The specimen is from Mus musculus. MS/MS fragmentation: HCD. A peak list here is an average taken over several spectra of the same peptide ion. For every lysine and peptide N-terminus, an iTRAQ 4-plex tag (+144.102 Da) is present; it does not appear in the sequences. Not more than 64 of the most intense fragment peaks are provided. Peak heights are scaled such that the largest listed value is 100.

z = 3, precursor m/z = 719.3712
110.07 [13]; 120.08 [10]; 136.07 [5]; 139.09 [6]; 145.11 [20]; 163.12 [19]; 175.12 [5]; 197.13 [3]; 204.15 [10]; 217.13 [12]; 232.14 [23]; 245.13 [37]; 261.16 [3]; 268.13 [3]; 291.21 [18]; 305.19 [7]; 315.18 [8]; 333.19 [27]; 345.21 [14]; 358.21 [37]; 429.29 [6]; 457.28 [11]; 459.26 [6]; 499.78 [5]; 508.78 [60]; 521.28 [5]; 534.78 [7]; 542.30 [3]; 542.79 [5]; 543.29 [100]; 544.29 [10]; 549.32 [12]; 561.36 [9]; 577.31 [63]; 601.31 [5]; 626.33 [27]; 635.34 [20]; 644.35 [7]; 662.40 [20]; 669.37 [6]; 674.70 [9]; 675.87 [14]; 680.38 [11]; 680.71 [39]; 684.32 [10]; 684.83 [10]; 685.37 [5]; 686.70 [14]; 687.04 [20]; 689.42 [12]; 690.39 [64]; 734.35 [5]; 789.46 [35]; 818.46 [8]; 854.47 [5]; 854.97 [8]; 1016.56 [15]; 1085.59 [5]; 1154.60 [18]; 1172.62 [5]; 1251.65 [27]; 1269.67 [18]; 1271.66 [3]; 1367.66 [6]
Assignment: STPFIVPSS[+79.9663]PTEQGGRK [98%]
Modifications: phosphorylation on S9
Matched intensity: 73%
Protein match: TP53-binding protein 1 (Tp53bp1, P70399)
Protein positions: 374-390
Order taken from the database: P3-F4, P7-S9, P10-T11, G14-R16
Fragment assignments: y(1) at 291.21, y(4) at 561.36, y(5) at 689.42, y(5)^2 at 345.21, y(6) at 818.46, y(8) at 1016.56, y(8)^2 at 508.78, y(11) at 1367.66, y(11)^2 at 684.32, b(1) at 232.14, b(2) at 333.19, b(4) at 577.31, b(5) at 690.39, b(6) at 789.46, y(8)-18^2 at 499.78, y(9)-98 at 1085.59, y(9)-98^2 at 543.29, y(10)-98 at 1172.62, y(11)-98 at 1269.67, y(11)-98^2 at 635.34, b(2)-18 at 315.18, a(1) at 204.15, a(2) at 305.19, a(4) at 549.32, a(5) at 662.40, parent-98^3 at 686.70, int(VP) at 197.13, int(PF-28) at 217.13, int(PF) at 245.13, int(FI) at 261.16, int(PFI) at 358.21, int(PFIV) at 457.28, int(TPFI) at 459.26, Imm-F at 120.08, cleaved tag at 145.11, y(11)^2+i at 684.83, parent-98^3+i at 687.04